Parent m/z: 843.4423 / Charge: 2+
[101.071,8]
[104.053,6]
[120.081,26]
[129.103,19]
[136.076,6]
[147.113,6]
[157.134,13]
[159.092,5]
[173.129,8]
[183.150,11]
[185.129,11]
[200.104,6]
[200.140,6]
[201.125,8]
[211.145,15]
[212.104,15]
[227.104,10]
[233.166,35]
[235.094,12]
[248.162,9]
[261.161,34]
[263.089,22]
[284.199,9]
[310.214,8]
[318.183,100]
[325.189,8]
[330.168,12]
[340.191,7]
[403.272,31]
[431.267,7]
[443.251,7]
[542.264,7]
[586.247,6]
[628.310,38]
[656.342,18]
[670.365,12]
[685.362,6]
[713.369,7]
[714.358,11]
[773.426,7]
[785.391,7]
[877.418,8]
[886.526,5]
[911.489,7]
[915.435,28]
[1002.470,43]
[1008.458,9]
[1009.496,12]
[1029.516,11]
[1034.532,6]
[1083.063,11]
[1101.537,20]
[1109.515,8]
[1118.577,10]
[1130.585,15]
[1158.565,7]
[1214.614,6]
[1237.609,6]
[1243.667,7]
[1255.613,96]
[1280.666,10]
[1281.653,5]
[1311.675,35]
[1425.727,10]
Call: FLGLPELMDKYMTK, probability 0.50 or FLGLPEIMDKYMTK, probability 0.50
Mass alone cannot separate the I and L versions.
Neutral mass: 1684.870 Da
Assigned peaks for the leading candidate:
104.05: M immonium
120.08: F immonium
129.10: y1-H2O
136.08: Y immonium
147.11: y1
183.15: int LP-CO
211.15: int LP
227.10: int PE
233.17: a2
248.16: y2
261.16: b2
284.20: int LGL
318.18: b3
340.19: int LPE
403.27: a4
431.27: b4
542.26: y4
628.31: y10²⁺
670.37: y5
713.37: y12²⁺
785.39: y6
1029.52: y8
1158.57: y9
1237.61: y10-H2O
1255.61: y10
1425.73: y12
Further peaks fit a co-eluting peptide: MMLPLVSPWEEAQR (2+), giving b2 263.09, y7 915.44, y8 1002.47, y9 1101.54, y11 1311.68

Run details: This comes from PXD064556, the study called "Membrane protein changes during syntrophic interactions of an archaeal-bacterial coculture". Organisms in this study: Nitratidesulfovibrio vulgaris str. Hildenborough and Methanococcus maripaludis S2. Stationary-phase cells pelleted, washed, sonicated in Tris; 100 µg protein reduced, alkylated and trypsin-digested by protein aggregation capture; peptides analysed by EASY nanoLC1000 with Orbitrap Exploris 480 MS/MS, label-free. Experimental condition: material: whole cells; medium: CCMA medium, anaerobic, 37 °C; time: stationary phase. Proteolysis was carried out with trypsin. These are HCD spectra acquired on Orbitrap Exploris 480.